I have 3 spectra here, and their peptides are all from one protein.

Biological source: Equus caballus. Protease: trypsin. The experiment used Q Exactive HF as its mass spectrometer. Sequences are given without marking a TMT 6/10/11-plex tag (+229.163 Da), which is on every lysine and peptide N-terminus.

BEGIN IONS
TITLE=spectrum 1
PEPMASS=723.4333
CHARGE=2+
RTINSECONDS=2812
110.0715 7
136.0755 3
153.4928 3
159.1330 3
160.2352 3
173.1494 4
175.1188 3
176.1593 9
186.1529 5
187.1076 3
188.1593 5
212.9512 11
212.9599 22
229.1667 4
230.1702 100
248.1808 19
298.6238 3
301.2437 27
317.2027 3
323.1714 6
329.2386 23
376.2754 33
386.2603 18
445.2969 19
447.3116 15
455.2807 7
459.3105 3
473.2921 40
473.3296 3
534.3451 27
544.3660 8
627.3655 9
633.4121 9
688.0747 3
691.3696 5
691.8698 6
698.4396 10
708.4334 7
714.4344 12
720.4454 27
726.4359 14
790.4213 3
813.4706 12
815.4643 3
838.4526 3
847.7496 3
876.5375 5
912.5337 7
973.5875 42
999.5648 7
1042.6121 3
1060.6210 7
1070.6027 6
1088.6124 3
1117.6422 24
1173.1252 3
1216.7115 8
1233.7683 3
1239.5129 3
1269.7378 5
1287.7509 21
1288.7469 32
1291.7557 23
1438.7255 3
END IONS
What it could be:
- VGSPGVSVSAK (confidence 0.99)
Fragment annotation: internal-VS at 187.1076 | intact tag at 230.1702 | a1 at 301.2437 | b1 at 329.2386 | y1 at 376.2754 | b2 at 386.2603 | a3 at 445.2969 | y2 at 447.3116 | b3-18 at 455.2807 | b3 at 473.2921 | y3 at 534.3451 | b5 at 627.3655 | y4 at 633.4121 | a6 at 698.4396 | prec-18(2+) at 714.4344 | y5 at 720.4454 | b6 at 726.4359 | b7 at 813.4706 | y7 at 876.5375 | b8 at 912.5337 | y8 at 973.5875 | b9 at 999.5648 | y9-18 at 1042.6121 | y9 at 1060.6210 | b10 at 1070.6027 | y10 at 1117.6422

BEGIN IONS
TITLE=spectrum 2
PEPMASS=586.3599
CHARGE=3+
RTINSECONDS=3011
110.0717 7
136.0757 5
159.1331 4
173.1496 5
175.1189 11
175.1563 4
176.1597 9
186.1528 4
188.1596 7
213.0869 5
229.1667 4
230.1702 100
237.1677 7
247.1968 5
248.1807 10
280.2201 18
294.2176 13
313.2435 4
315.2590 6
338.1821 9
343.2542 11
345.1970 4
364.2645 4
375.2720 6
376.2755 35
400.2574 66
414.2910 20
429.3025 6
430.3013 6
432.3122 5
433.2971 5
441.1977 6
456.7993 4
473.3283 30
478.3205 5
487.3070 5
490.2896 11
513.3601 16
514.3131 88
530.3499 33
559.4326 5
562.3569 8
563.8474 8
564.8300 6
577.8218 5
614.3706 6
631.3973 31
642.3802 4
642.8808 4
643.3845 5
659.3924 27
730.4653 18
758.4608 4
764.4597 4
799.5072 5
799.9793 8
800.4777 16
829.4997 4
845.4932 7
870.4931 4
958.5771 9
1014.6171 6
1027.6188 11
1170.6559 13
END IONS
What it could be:
- KPDIDVTGPK (confidence 0.99)
Fragment annotation: internal-PD at 213.0869 | intact tag at 230.1702 | y2(2+) at 237.1677 | b1(2+) at 294.2176 | y1 at 376.2755 | b3(2+) at 400.2574 | internal-PDID at 441.1977 | b4(2+) at 456.7993 | y2 at 473.3283 | b5(2+) at 514.3131 | y3 at 530.3499 | a1 at 559.4326 | b6(2+) at 563.8474 | b7(2+) at 614.3706 | y4 at 631.3973 | b8(2+) at 642.8808 | b8(2+)+i at 643.3845 | y5 at 730.4653 | b3 at 799.5072 | y6 at 845.4932 | y7 at 958.5771 | b5 at 1027.6188 | y9 at 1170.6559

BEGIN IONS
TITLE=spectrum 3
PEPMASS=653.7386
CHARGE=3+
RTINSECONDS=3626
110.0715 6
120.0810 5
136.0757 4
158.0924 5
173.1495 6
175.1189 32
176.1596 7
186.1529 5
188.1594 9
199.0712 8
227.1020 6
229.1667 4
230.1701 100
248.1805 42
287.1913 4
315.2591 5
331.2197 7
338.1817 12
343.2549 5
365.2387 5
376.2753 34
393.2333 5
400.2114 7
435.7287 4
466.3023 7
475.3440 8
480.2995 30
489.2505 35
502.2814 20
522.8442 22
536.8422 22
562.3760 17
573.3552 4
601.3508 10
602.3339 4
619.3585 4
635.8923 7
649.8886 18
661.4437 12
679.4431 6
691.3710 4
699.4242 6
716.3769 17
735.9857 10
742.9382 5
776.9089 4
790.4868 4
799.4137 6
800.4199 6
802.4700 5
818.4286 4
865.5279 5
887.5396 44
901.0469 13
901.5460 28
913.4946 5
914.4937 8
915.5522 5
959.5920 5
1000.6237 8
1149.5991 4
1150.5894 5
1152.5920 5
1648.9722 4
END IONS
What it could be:
- GSDIKLPEVSVK (confidence 0.99)
Fragment annotation: intact tag at 230.1701 | b1 at 287.1913 | y1 at 376.2753 | y2 at 475.3440 | b5(2+) at 480.2995 | b3 at 489.2505 | b6(2+) at 536.8422 | y3 at 562.3760 | b4 at 602.3339 | b8(2+) at 649.8886 | y4 at 661.4437 | y8(2+) at 679.4431 | b9(2+) at 699.4242 | y9(2+) at 735.9857 | b10(2+) at 742.9382 | y5 at 790.4868 | y6 at 887.5396 | b5 at 959.5920 | y7 at 1000.6237

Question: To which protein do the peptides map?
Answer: AHNAK nucleoprotein (AHNAK, A0A3Q2HJF2).